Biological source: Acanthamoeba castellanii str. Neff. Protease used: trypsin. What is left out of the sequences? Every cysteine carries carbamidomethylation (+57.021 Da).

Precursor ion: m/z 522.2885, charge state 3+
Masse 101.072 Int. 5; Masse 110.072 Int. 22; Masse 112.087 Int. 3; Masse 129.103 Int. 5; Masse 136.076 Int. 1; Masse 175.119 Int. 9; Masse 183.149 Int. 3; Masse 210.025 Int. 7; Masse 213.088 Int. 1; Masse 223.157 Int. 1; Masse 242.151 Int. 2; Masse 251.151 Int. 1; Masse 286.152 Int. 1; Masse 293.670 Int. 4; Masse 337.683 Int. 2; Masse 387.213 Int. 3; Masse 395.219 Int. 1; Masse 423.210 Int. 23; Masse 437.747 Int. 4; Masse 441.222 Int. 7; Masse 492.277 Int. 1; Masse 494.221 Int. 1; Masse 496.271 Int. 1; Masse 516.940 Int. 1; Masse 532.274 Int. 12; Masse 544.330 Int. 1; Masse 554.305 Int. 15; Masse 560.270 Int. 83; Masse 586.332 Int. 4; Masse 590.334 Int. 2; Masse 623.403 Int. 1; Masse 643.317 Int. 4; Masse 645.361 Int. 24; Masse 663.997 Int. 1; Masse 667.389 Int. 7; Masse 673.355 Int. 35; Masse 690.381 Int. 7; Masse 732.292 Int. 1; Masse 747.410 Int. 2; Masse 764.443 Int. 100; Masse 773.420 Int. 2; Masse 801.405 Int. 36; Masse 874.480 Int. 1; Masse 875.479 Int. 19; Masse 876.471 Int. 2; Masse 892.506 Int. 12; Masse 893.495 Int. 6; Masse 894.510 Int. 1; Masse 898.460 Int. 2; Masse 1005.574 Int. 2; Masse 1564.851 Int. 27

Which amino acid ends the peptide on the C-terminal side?
Residue: arginine (R).

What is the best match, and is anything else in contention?
HERHIQPIIHER, 99%

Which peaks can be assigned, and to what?
y1 = 175.119; y3 = 441.222; y4 = 554.305; y5 = 667.389; y6 = 764.443; y7 = 892.506; y8 = 1005.574; b3 = 423.210; b4 = 560.270; b5 = 673.355; b6 = 801.405; b7 = 898.460; y2-18 = 286.152; y6-17 = 747.410; y7-18 = 874.480; y7-17 = 875.479; y7-18(2+) = 437.747; a3 = 395.219; a4 = 532.274; a5 = 645.361; a6 = 773.420; precursor = 1564.851; internal HI-28 = 223.157; internal IQ = 242.151; internal HI = 251.151; internal PIIHE = 590.334; imm(Q) = 101.072; imm(H) = 110.072; imm(R-17) = 112.087

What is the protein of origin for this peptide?
Uncharacterized protein (ACA1_296050, L8HLH1), residues 241 to 252; it is shared, with other genes numbering 1.

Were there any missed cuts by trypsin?
The enzyme failed to cut after R3, giving a count of 1.